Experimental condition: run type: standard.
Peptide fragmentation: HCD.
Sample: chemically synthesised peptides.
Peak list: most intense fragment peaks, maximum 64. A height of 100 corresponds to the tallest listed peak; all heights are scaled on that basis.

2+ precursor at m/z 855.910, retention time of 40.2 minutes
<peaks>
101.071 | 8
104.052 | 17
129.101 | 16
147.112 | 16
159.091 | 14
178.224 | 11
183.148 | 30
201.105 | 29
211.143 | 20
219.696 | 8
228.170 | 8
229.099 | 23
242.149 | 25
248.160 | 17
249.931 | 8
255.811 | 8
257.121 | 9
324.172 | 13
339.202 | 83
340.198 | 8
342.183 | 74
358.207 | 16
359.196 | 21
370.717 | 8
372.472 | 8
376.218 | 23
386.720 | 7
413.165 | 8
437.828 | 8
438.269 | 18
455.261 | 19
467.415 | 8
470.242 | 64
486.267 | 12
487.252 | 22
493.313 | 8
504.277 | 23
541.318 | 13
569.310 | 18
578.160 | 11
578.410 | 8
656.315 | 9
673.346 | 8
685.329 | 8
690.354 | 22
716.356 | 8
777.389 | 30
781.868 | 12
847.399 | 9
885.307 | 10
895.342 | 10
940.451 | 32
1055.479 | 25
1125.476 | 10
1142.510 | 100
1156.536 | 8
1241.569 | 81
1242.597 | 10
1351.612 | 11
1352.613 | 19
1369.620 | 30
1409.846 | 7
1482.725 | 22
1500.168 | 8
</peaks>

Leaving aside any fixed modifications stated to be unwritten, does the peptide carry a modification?
No, there is none to report.

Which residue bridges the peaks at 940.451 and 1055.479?
The step is 115.028; aspartate (D) has residue mass 115.027 and matches it.

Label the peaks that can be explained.
101.071 imm Q, 104.052 imm M, 129.101 y(1)-H2O, 147.112 y(1), 159.091 imm W, 183.148 int. PL-CO, 201.105 a(2), 211.143 int. PL, 229.099 b(2), 242.149 int. LQ, 248.160 y(2), 324.172 b(3)-H2O, 339.202 int. PLQ, 342.183 b(3), 358.207 y(3)-H2O, 359.196 y(3)-NH3, 376.218 y(3), 438.269 int. PLQV, 470.242 b(4), 486.267 y(4)-H2O, 487.252 y(4)-NH3, 504.277 y(4), 541.318 a(5), 569.310 b(5), 685.329 y(11)++, 690.354 y(5), 777.389 y(6), 781.868 y(13)-NH3++, 847.399 prec-NH3++, 940.451 y(7), 1055.479 y(8), 1125.476 y(9)-NH3, 1142.510 y(9), 1241.569 y(10), 1351.612 y(11)-H2O, 1352.613 y(11)-NH3, 1369.620 y(11), 1482.725 y(12)

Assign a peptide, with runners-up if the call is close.
MPLQVSDYSWQQTK, probability 0.99

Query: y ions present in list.
y1, y2, y3, y4, y5, y6, y7, y8, y9, y10, y11 and y12.